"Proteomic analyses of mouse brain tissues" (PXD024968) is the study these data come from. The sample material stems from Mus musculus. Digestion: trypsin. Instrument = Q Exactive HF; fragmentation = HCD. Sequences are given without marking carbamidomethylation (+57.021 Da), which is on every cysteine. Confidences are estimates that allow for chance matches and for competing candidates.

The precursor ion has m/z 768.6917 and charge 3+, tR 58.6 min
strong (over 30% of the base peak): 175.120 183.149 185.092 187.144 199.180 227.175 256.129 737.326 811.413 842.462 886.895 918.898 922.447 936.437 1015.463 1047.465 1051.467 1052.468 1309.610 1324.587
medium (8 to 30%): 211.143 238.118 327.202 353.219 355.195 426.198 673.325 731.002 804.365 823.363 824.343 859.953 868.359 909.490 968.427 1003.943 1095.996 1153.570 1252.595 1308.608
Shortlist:
1) IPSAVGYQPTLATDMGTM[Oxidation]QER with a sodium ion in place of a proton (+21.982 Da) (unlocalised), toss-up, 40%
2) something else, toss-up, 60%
Precursor neutral mass: 2303.053 Da
Matched peaks: 175.120 is y1, 183.149 is a2, 211.143 is b2, 238.118 is int(PSA-H2O), 256.129 is int(PSA), 355.195 is int(PSAV), 673.325 is y6-CH4SO, 731.002 is y20(3+), 737.326 is y6, 804.365 is y7-CH4SO, 868.359 is y7, 886.895 is y16-CH4SO(2+), 918.898 is y16(2+), 936.437 is y17-CH4SO(2+), 968.427 is y17(2+), 1003.943 is y18(2+), 1015.463 is y19-CH4SO(2+), 1047.465 is y19(2+), 1095.996 is y20(2+)